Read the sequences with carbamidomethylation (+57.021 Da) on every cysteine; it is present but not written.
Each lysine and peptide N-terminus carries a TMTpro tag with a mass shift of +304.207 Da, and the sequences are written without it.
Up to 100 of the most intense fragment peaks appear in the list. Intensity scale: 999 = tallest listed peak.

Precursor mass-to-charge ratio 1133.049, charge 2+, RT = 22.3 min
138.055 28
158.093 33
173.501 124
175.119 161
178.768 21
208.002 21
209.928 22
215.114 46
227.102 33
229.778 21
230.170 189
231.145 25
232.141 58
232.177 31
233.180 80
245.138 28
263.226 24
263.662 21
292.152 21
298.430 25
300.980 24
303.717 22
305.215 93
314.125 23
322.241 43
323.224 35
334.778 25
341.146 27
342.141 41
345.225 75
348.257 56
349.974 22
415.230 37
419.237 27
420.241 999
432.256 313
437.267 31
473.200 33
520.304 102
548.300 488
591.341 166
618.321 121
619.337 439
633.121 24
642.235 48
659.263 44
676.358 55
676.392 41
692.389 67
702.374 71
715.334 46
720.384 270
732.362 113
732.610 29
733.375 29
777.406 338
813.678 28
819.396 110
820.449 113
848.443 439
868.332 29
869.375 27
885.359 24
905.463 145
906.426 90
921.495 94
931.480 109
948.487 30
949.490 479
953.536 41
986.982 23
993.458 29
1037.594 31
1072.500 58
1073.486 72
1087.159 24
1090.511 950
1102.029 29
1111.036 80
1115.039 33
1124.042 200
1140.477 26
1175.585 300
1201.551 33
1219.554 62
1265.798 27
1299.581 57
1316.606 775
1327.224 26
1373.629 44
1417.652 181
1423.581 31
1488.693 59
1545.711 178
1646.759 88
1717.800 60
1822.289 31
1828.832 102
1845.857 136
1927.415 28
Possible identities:
  DQATGATPEPSSSNGESLGR	0.99
Modifications: only the fixed ones
Chemical formula: C85[13C]7H150N26[15N]2O38
Calculated monoisotopic mass: 2264.0841 Da
Intensity explained: 81%
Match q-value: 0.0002
Species: Rattus norvegicus
Precursor neutral mass: 2264.083 Da
Ions assigned: y1 175.119 | y2 232.141 | y3 345.225 | y4 432.256 | y6 618.321 | y7 732.362 | y8 819.396 | y9 906.426 | y10 993.458 | y11 1090.511 | y12 1219.554 | y13 1316.606 | y14 1417.652 | y15 1488.693 | y16 1545.711 | y17 1646.759 | y18 1717.800 | y19 1845.857 | b1 420.241 | b2 548.300 | b3 619.337 | b4 720.384 | b5 777.406 | b6 848.443 | b7 949.490 | b9 1175.585 | y1-NH3 158.093 | y2-NH3 215.114 | y4-NH3 415.230 | y7-NH3 715.334 | y11-H2O 1072.500 | y11-NH3 1073.486 | y12-H2O 1201.551 | y13-NH3 1299.581 | y19-NH3 1828.832 | b4-H2O 702.374 | b7-H2O 931.480 | a2 520.304 | a3 591.341 | a4 692.389 | a6 820.449 | a7 921.495 | p-H2O++ 1124.042 | internal PE 227.102 | internal PSSSN 473.200 | whole tag 305.215

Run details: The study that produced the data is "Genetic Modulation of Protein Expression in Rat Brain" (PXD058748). The biological material was derived from Rattus norvegicus. Experimental condition: material: whole brain. Proteins were digested with trypsin. Spectra from Orbitrap Fusion, fragmentation method HCD.